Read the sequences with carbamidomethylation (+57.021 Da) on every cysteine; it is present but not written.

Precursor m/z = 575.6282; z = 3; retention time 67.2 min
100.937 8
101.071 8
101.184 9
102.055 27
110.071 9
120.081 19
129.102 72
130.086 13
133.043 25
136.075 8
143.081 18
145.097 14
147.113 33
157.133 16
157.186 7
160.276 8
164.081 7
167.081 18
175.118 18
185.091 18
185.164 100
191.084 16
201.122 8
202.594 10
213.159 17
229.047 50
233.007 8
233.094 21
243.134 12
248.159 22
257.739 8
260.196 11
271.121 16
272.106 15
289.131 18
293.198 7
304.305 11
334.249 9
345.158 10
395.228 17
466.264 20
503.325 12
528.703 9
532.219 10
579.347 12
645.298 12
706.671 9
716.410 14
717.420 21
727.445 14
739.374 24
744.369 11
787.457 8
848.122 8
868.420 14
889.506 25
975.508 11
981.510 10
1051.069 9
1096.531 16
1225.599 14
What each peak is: {"101.07": "immonium Q", "102.06": "immonium E", "120.08": "immonium F", "129.10": "y1-H2O", "130.09": "y1-NH3", "133.04": "immonium C(cam)", "147.11": "y1", "185.16": "a2", "213.16": "b2", "248.16": "y2", "345.16": "internal CLA", "395.23": "y3", "466.26": "y4", "532.22": "internal CKQD", "579.35": "y5", "739.37": "y6", "744.37": "b6", "868.42": "y7", "981.51": "y8", "1096.53": "y9"}
Potential peptides:
* VICKQDLECLAFTK [0.99]
Intensity explained: 47%
Backbone bonds with an ion: 10 of 13
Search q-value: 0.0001
Species: Homo sapiens
Residues whose order the peaks leave open: V1-I2, C3-Q5

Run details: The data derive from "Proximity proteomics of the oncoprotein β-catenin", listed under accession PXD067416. Taxonomy: Homo sapiens. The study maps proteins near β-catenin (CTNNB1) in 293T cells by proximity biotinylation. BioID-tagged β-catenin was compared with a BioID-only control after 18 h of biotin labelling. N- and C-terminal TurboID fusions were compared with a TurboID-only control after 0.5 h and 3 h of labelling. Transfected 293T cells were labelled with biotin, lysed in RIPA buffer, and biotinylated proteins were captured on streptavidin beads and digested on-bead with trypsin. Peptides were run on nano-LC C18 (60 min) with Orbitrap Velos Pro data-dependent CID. The sample: strain: HEK293T; material: cells, streptavidin pull-down of biotinylated proteins; treatment: biotin; dose: 500 µM biotin; time: 0.5 h biotin labelling; medium: DMEM with 10% fetal bovine serum. Proteins were proteolysed with trypsin. The measurements used LTQ Orbitrap Velos as the mass spectrometer and HCD for fragmentation.